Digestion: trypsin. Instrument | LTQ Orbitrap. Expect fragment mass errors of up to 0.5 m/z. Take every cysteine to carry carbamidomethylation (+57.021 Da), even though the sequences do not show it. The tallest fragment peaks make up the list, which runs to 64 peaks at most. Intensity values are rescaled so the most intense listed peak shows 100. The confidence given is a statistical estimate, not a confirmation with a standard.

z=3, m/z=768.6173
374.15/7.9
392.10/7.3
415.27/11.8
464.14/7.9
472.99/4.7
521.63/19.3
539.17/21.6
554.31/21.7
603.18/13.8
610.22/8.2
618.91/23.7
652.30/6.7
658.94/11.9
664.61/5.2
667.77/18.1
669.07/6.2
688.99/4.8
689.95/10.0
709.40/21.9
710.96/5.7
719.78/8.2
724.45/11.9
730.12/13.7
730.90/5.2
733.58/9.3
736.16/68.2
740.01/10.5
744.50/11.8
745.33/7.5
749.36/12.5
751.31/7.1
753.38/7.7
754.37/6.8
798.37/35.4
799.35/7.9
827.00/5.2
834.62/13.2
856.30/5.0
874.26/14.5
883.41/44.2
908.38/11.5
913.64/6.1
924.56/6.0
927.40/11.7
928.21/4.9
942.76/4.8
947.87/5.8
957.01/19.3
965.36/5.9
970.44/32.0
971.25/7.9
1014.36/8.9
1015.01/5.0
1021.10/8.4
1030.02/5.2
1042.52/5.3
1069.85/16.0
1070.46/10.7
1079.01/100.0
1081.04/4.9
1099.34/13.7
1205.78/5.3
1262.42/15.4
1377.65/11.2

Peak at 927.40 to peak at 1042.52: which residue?
Observed 115.12, residue mass 115.03, matched to aspartate (D).

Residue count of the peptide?
It contains 19 residues.

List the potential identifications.
KEES(ph)DEEDYEGGFGLFDEE [99%]

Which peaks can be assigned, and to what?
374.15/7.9 y3-H2O
392.10/7.3 y3
415.27/11.8 b7-H3PO4(2+)
464.14/7.9 b7(2+)
472.99/4.7 b8-H3PO4(2+)
521.63/19.3 b8(2+)
539.17/21.6 y4
554.31/21.7 b4 or b9-H3PO4(2+)
603.18/13.8 b9(2+)
610.22/8.2 unassigned
618.91/23.7 b10-H3PO4(2+)
652.30/6.7 unassigned
658.94/11.9 b10-H2O(2+)
664.61/5.2 unassigned
667.77/18.1 b10(2+)
669.07/6.2 b5
688.99/4.8 unassigned
689.95/10.0 unassigned
709.40/21.9 y6
710.96/5.7 unassigned
719.78/8.2 unassigned
724.45/11.9 unassigned
730.12/13.7 unassigned
730.90/5.2 unassigned
733.58/9.3 unassigned
736.16/68.2 precursor-H3PO4(3+)
740.01/10.5 unassigned
744.50/11.8 unassigned
745.33/7.5 unassigned
749.36/12.5 b13-H3PO4(2+)
751.31/7.1 unassigned
753.38/7.7 unassigned
754.37/6.8 unassigned
798.37/35.4 b6 or b13(2+)
799.35/7.9 unassigned
827.00/5.2 b14(2+)
834.62/13.2 b15-H3PO4(2+)
856.30/5.0 y7
874.26/14.5 unassigned
883.41/44.2 b15(2+)
908.38/11.5 unassigned
913.64/6.1 y8
924.56/6.0 unassigned
927.40/11.7 b7
928.21/4.9 b7+i
942.76/4.8 unassigned
947.87/5.8 b16-H2O(2+)
957.01/19.3 b16(2+)
965.36/5.9 b17-H3PO4(2+)
970.44/32.0 y9
971.25/7.9 y9+i
1014.36/8.9 b17(2+) or a8
1015.01/5.0 unassigned
1021.10/8.4 unassigned
1030.02/5.2 b18-H3PO4(2+)
1042.52/5.3 b8
1069.85/16.0 b18-H2O(2+)
1070.46/10.7 unassigned
1079.01/100.0 b18(2+)
1081.04/4.9 unassigned
1099.34/13.7 y10
1205.78/5.3 unassigned
1262.42/15.4 y11
1377.65/11.2 y12

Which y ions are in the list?
y3, y4, y6, y7, y8, y9, y10, y11 and y12.

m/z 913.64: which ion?
You are looking at y8 at m/z 913.64, which corresponds to the last 8 residues (GFGLFDEE), charge 1+.

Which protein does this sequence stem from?
Large ribosomal subunit protein uL10x (RPP0C, P57691), residues 305 to 323; number of other genes with the same peptide: 2.